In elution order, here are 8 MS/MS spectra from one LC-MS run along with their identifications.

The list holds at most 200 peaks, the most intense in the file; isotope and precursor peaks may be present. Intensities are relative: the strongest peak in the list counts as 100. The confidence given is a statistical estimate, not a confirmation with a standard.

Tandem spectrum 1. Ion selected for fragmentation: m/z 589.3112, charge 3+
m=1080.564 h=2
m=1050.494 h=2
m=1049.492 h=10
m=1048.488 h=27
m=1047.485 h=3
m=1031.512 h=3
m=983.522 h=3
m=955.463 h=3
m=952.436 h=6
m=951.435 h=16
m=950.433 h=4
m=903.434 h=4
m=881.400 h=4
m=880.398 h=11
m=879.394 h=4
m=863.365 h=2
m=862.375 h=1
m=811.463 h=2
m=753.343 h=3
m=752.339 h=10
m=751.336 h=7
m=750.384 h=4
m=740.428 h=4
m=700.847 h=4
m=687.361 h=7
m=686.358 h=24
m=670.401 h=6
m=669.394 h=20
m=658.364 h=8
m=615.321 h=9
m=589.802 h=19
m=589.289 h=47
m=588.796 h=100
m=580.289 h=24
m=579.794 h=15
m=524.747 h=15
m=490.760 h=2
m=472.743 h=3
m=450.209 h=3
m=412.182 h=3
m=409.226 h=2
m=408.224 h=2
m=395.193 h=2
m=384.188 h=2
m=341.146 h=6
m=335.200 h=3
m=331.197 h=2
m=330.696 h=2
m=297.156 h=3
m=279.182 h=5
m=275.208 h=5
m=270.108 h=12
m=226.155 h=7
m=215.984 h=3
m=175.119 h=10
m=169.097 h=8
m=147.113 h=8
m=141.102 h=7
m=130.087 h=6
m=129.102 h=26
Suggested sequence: RQSATAAPGDAAPPAEKK
How sure: 90%
Runners-up: none found
Mods: none
Calculated mass: 1764.9119 Da
Cleavages seen: 8 of 17
Order taken from the database: R1-A6, G9-D10, P13-E16
Peak identities: 147.113 is y1; 275.208 is y2; 669.394 is y6; 335.200 is y6^2; 740.428 is y7; 811.463 is y8; 983.522 is y10; 1080.564 is y11; 615.321 is b6; 686.358 is b7; 955.463 is b10; 129.102 is y1-18; 130.087 is y1-17; 658.364 is a7; 270.108 is int PGD; 297.156 is int AAPG; 341.146 is int APGD; 395.193 is int PPAE; 412.182 is int PGDAA; 670.401 is y6 isotope; 687.361 is b7 isotope

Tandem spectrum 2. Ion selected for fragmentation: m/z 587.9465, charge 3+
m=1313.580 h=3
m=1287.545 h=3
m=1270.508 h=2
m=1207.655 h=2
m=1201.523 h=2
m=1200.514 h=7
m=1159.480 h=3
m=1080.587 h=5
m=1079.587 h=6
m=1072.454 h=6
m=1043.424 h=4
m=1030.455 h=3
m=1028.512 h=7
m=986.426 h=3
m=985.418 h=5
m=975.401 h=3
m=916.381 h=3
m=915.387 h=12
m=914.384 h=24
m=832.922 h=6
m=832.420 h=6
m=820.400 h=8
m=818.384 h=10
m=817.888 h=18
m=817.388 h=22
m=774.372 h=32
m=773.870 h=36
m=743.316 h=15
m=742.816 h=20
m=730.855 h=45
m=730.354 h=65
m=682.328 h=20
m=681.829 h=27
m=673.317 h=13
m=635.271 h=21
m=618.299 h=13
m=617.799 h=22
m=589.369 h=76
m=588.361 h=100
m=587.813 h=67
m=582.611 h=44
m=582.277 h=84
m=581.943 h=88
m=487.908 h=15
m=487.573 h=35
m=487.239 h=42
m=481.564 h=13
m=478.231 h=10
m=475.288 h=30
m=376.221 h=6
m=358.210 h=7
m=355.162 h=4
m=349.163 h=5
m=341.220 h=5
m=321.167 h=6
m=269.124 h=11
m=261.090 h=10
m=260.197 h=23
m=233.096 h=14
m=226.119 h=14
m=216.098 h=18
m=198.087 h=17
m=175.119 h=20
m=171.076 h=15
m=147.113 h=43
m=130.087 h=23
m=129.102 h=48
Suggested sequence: QSSPQERETEDSQLK
How sure: 99%
Runners-up: none found
Mods: none
Calculated mass: 1760.8177 Da
Cleavages seen: 9 of 14
Order taken from the database: E6-E8, T9-D11, S12-Q13
Peak identities: 147.113 is y1; 260.197 is y2; 475.288 is y4; 820.400 is y7; 617.799 is y10^2; 681.829 is y11^2; 730.354 is y12^2; 487.239 is y12^3; 773.870 is y13^2; 817.388 is y14^2; 216.098 is b2; 1287.545 is b11; 129.102 is y1-18; 130.087 is y1-17; 673.317 is y11-17^2; 198.087 is b2-18; 1270.508 is b11-17; 635.271 is b11-18^2; 742.816 is b13-18^2; 581.943 is p-18^3; 226.119 is int PQ; 355.162 is int PQE; 487.573 is y12^3 isotope; 487.908 is y12^3 2nd isotope; 582.277 is p-18^3 isotope; 582.611 is p-18^3 2nd isotope; 618.299 is y10^2 isotope; 682.328 is y11^2 isotope; 730.855 is y12^2 isotope; 743.316 is b13-18^2 isotope; 774.372 is y13^2 isotope; 817.888 is y14^2 isotope; 818.384 is y14^2 2nd isotope

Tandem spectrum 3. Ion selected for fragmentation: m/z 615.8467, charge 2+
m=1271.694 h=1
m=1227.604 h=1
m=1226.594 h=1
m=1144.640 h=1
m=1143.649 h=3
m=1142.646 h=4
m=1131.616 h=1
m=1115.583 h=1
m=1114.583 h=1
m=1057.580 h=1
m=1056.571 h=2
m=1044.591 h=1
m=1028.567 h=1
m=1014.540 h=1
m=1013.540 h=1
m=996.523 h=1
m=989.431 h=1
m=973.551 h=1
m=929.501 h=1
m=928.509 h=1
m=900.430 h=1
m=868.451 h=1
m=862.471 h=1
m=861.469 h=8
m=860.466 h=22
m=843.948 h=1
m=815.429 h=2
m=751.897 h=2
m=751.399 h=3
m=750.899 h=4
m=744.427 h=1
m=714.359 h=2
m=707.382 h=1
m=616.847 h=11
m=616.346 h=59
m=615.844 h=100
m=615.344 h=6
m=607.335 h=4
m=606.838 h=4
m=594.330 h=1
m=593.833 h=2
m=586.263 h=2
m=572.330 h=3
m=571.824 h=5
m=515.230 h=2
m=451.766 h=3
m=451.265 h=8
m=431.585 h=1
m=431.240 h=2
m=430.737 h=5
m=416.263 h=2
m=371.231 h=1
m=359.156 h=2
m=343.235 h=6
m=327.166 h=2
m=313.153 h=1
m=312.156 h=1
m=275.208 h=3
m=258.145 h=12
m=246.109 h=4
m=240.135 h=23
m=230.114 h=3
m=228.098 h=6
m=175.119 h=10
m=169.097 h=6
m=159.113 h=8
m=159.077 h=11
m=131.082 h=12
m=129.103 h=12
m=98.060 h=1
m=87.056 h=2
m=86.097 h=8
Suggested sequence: VSAIPTNMAAKK
How sure: 90%
Runners-up: none found
Mods: none
Calculated mass: 1229.6802 Da
Cleavages seen: 5 of 11
Order taken from the database: P5-A10
Peak identities: 275.208 is y2; 860.466 is y8; 430.737 is y8^2; 973.551 is y9; 1044.591 is y10; 1131.616 is y11; 258.145 is b3; 371.231 is b4; 129.103 is y1-18; 169.097 is b2-18; 240.135 is b3-18; 159.113 is a2; 343.235 is a4; 606.838 is p-18^2; 607.335 is p-17^2; 615.844 is p^2; 131.082 is int SA-28; 159.077 is int SA; 313.153 is int PTN; 515.230 is int PTNMA; 586.263 is int PTNMAA; 86.097 is imm. L/I; 87.056 is imm. N; 431.240 is y8^2 isotope; 616.346 is p^2 isotope; 616.847 is p^2 2nd isotope; 861.469 is y8 isotope; 862.471 is y8 2nd isotope

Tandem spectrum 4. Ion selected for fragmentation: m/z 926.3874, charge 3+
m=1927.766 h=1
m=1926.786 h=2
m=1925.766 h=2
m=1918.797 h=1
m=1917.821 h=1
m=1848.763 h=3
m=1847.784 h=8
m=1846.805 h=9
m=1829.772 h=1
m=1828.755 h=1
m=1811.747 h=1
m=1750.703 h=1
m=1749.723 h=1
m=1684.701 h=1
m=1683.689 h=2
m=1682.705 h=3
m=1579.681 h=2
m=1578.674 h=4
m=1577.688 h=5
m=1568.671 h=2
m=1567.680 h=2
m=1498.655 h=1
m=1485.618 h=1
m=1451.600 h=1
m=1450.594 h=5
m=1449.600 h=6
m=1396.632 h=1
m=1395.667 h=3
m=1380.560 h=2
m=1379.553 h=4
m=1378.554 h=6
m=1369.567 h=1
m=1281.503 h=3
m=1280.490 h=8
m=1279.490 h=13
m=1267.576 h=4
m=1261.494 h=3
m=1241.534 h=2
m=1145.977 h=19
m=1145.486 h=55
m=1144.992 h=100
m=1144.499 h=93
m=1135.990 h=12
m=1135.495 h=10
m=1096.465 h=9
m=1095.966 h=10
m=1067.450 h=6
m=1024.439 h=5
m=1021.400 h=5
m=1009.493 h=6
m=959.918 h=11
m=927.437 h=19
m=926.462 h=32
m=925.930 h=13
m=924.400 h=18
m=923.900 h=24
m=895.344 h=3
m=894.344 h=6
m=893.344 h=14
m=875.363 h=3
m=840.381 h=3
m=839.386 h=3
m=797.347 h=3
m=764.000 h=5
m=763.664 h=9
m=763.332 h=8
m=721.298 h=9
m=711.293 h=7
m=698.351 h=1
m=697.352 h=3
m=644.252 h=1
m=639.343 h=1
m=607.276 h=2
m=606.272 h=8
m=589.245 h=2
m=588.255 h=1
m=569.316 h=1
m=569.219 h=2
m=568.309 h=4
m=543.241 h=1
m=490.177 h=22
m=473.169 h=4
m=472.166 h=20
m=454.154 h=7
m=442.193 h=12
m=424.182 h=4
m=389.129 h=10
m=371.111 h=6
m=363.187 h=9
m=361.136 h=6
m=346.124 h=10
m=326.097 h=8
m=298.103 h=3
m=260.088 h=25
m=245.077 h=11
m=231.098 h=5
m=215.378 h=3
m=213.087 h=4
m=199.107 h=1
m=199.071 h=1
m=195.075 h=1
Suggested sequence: SGDETPGSEAPGDKAVEEQGDDQDSEK
How sure: 99%
Runners-up: none found
Mods: none
Calculated mass: 2776.1431 Da
Cleavages seen: 17 of 26
Order taken from the database: S1-D3, S8-E9, G12-D13, G20-D21, Q23-D24, S25-K27
Peak identities: 363.187 is y3; 606.272 is y5; 721.298 is y6; 893.344 is y8; 1021.400 is y9; 1279.490 is y11; 1378.554 is y12; 1449.600 is y13; 1577.688 is y14; 1749.723 is y16; 875.363 is y16^2; 1846.805 is y17; 923.900 is y17^2; 1917.821 is y18; 1067.450 is y20^2; 1095.966 is y21^2; 1144.499 is y22^2; 260.088 is b3; 389.129 is b4; 490.177 is b5; 644.252 is b7; 1498.655 is b16; 231.098 is y4-17^2; 588.255 is y5-18; 589.245 is y5-17; 1261.494 is y11-18; 1135.495 is y22-18^2; 472.166 is b5-18; 569.219 is b6-18; 361.136 is a4; 199.107 is int TP; 245.077 is int DE; 346.124 is int DET; 442.193 is int PGSEA; 568.309 is int PGDKAV; 473.169 is b5-18 isotope; 569.316 is int PGDKAV isotope; 607.276 is y5 isotope; 894.344 is y8 isotope; 895.344 is y8 2nd isotope; 924.400 is y17^2 isotope; 1096.465 is y21^2 isotope; 1135.990 is y22-18^2 isotope; 1144.992 is y22^2 isotope; 1145.486 is y22^2 2nd isotope; 1280.490 is y11 isotope; 1281.503 is y11 2nd isotope; 1379.553 is y12 isotope; 1380.560 is y12 2nd isotope; 1450.594 is y13 isotope; 1451.600 is y13 2nd isotope

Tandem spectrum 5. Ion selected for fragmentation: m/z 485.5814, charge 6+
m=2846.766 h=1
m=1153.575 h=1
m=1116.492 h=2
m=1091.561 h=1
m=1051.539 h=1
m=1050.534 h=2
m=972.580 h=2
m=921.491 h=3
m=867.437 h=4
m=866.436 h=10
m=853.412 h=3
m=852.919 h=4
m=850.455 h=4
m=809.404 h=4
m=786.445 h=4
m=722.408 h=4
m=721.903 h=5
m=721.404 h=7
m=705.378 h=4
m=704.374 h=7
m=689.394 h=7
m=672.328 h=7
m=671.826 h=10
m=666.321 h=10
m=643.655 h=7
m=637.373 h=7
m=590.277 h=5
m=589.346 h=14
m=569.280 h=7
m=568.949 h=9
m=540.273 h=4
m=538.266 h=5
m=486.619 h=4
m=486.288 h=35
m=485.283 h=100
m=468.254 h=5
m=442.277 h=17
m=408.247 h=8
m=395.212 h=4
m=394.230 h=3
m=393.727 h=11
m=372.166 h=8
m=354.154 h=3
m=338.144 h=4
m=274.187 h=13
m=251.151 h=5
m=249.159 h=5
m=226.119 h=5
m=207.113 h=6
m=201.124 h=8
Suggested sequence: SLEAHLSAGPQLSNGHRPNTHDFPLGR
How sure: 90%
Runners-up: none found
Mods: none
Calculated mass: 2907.4488 Da
Cleavages seen: 9 of 26
Order taken from the database: S1-L2, E3-H5, L6-A8, P10-L12, S13-R17, P18-H21, P24-R27
Peak identities: 442.277 is y4; 589.346 is y5; 704.374 is y6; 1153.575 is y10; 852.919 is y15^2; 568.949 is y15^3; 1050.534 is y19^2; 201.124 is b2; 538.266 is b5; 866.436 is b9; 226.119 is int AGP; 338.144 is int EAH; 569.280 is y15^3 isotope; 705.378 is y6 isotope; 867.437 is b9 isotope

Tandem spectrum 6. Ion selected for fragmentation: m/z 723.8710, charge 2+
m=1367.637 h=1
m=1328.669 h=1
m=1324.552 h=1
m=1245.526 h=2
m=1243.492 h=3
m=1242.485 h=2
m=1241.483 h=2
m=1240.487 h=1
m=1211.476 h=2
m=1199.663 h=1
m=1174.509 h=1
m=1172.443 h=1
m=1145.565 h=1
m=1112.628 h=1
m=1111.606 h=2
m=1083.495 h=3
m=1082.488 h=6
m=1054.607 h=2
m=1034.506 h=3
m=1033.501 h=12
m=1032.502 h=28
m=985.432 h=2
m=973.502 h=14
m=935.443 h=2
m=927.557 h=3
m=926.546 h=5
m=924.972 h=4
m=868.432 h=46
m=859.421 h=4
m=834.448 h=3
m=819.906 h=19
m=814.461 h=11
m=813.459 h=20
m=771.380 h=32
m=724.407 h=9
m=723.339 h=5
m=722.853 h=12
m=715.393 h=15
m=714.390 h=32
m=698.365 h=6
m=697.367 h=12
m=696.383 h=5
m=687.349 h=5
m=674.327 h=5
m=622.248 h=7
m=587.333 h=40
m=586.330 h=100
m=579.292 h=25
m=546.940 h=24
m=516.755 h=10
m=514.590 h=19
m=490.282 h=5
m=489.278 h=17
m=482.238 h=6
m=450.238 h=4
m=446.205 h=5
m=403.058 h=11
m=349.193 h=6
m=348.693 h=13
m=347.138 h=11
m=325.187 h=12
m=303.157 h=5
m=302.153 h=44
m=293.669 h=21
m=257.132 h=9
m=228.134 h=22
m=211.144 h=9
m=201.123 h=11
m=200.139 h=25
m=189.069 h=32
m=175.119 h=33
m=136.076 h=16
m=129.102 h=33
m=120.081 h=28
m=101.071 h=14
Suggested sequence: GMLIPEENIATMK
How sure: 90%
Runners-up: none found
Mods: none
Calculated mass: 1445.7258 Da
Cleavages seen: 5 of 12
Order taken from the database: G1-M2, E6-I9, A10-K13
Peak identities: 450.238 is y4; 935.443 is y8; 1032.502 is y9; 516.755 is y9^2; 189.069 is b2; 302.153 is b3; 129.102 is y1-18; 303.157 is b3 isotope; 1033.501 is y9 isotope; 1034.506 is y9 2nd isotope

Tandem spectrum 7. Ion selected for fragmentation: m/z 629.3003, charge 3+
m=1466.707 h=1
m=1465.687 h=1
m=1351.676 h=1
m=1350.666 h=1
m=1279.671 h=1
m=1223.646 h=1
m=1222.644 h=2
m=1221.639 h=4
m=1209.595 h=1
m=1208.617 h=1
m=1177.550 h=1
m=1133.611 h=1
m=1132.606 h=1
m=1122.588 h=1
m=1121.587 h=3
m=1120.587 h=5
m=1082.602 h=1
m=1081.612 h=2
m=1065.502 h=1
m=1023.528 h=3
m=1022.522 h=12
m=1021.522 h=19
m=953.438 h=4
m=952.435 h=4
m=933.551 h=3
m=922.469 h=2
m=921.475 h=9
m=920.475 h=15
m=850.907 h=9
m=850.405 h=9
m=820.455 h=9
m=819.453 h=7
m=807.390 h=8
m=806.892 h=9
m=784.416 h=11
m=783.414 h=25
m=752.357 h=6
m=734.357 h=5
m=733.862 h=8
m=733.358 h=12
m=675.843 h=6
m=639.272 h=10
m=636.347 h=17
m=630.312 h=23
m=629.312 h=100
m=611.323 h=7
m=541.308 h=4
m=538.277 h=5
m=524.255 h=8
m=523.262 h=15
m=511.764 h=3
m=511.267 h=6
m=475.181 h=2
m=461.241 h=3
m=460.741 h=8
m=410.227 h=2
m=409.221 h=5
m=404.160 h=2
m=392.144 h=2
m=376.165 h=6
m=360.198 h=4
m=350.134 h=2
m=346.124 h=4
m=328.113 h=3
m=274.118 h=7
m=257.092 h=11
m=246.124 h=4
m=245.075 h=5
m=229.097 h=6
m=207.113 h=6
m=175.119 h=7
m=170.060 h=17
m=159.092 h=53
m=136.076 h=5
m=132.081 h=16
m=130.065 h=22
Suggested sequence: WSFDETVTHFIYQGR
How sure: 99%
Runners-up: none found
Mods: none
Calculated mass: 1884.8795 Da
Cleavages seen: 13 of 14
Order taken from the database: Q13-G14
Peak identities: 175.119 is y1; 360.198 is y3; 523.262 is y4; 636.347 is y5; 783.414 is y6; 920.475 is y7; 460.741 is y7^2; 1021.522 is y8; 511.267 is y8^2; 1120.587 is y9; 1221.639 is y10; 611.323 is y10^2; 675.843 is y11^2; 733.358 is y12^2; 806.892 is y13^2; 850.405 is y14^2; 274.118 is b2; 246.124 is a2; 245.075 is int DE; 328.113 is int DET-18; 346.124 is int DET; 350.134 is int SFD; 392.144 is int FDE; 136.076 is imm. Y; 159.092 is imm. W; 461.241 is y7^2 isotope; 511.764 is y8^2 isotope; 733.862 is y12^2 isotope; 734.357 is y12^2 2nd isotope; 784.416 is y6 isotope; 807.390 is y13^2 isotope; 850.907 is y14^2 isotope; 921.475 is y7 isotope; 1022.522 is y8 isotope; 1023.528 is y8 2nd isotope; 1121.587 is y9 isotope; 1122.588 is y9 2nd isotope; 1222.644 is y10 isotope; 1223.646 is y10 2nd isotope
Probable co-eluting peptide: FGPHVPALLEAIDDAYR (3+, m/z 628.66): 409.221 is y3; 538.277 is b5; 639.272 is y5; 752.357 is y6; 819.453 is b8; 952.435 is y8

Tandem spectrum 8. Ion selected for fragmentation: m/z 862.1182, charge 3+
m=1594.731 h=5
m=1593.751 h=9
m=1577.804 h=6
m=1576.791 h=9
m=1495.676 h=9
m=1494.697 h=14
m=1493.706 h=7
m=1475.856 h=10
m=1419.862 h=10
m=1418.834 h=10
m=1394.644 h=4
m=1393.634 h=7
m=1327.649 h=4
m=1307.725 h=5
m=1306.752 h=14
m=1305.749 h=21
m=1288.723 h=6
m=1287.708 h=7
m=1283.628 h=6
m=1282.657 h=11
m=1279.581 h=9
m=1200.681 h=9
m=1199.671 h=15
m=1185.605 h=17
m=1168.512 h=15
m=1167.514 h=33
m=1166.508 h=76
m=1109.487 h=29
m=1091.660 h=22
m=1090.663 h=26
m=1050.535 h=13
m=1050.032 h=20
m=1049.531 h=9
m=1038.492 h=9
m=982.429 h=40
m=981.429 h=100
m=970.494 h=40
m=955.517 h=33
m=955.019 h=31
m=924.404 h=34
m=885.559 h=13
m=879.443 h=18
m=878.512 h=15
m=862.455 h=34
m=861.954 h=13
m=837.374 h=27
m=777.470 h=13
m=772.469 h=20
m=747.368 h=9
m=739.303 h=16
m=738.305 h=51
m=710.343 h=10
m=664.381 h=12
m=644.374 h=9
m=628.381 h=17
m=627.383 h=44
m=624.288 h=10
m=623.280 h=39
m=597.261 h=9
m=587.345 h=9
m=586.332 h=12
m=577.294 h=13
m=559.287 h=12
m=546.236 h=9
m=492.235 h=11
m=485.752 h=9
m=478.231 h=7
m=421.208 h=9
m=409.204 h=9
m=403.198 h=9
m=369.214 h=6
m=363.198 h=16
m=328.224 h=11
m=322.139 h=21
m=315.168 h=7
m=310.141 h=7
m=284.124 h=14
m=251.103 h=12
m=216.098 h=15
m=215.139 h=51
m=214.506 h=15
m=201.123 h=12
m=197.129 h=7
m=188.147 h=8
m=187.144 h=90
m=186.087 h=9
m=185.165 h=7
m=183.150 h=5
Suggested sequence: TILSNVLHIVTNLGQGSVDMESTR
How sure: 99%
Runners-up: none found
Mods: none
Calculated mass: 2583.3327 Da
Cleavages seen: 16 of 23
Order taken from the database: T1-I2, S4-H8, S22-R24
Peak identities: 363.198 is y3; 492.235 is y4; 623.280 is y5; 738.305 is y6; 837.374 is y7; 924.404 is y8; 981.429 is y9; 1109.487 is y10; 1166.508 is y11; 1279.581 is y12; 1393.634 is y13; 1593.751 is y15; 1185.605 is y22^2; 215.139 is b2; 328.224 is b3; 878.512 is b8; 1090.663 is b10; 1305.749 is b12; 1418.834 is b13; 1475.856 is b14; 546.236 is y10-18^2; 197.129 is b2-18; 644.374 is b12-18^2; 187.144 is a2; 186.087 is int GQ; 201.123 is int LS; 216.098 is int TN; 315.168 is int LSN; 188.147 is a2 isotope; 624.288 is y5 isotope; 739.303 is y6 isotope; 982.429 is y9 isotope; 1091.660 is b10 isotope; 1167.514 is y11 isotope; 1168.512 is y11 2nd isotope; 1306.752 is b12 isotope; 1394.644 is y13 isotope

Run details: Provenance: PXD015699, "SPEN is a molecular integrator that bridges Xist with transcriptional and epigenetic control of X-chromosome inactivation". The sample analysed here came from Mus musculus. Sample details: material: nuclear extract; extract: GFP-trap immunoprecipitate. The enzyme used for digestion was trypsin. Mass spectrometer Q Exactive HF-X, fragmentation HCD.